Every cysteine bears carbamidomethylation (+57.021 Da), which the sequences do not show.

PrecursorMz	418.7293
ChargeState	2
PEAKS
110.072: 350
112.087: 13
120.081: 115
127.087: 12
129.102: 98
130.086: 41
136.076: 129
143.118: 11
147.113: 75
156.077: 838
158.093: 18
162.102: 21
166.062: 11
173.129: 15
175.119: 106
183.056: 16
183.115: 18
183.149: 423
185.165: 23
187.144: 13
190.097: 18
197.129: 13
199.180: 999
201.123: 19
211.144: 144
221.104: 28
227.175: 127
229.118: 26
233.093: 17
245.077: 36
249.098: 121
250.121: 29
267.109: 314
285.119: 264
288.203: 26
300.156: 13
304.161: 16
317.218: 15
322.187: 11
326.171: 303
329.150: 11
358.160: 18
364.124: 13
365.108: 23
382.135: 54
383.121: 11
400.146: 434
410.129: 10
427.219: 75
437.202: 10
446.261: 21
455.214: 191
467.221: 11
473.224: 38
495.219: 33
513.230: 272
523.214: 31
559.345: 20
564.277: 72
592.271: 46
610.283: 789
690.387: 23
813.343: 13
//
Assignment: IIPIDEH [0.90] / LLPIDEH [0.10]
The sequence fits with Ile and with Leu.
Mods: none
Calculated mass: 835.4440 Da
Precursor error: +0.1 ppm
Bond coverage: 5 of 6
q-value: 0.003
Precursor neutral mass: 835.444 Da
Specificity: one end was not made by the enzyme
Order not fixed by the main ion series: none
Identified fragments (top candidate): 156.077 is y1, 285.119 is y2, 400.146 is y3, 513.230 is y4, 610.283 is y5, 227.175 is b2, 267.109 is y2-H2O, 382.135 is y3-H2O, 495.219 is y4-H2O, 592.271 is y5-H2O, 199.180 is a2, 183.149 is int(IP-CO), 201.123 is int(ID-CO), 211.144 is int(IP), 229.118 is int(ID), 245.077 is int(DE), 326.171 is int(PID), 358.160 is int(IDE), 455.214 is int(PIDE), 110.072 is H immonium

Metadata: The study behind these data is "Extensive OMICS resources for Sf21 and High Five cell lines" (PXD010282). The study's record names Spodoptera frugiperda and Trichoplusia ni. Conditions of this sample: strain: Sf21; material: cells; extract: tryptic peptides, high pH reversed-phase prefractionated; method: MaxQuant Andromeda peak list, HCD FTMS. Protease: trypsin. These are deconvoluted peaks, so an ion of higher charge, the precursor included, can appear at its 1+ m/z.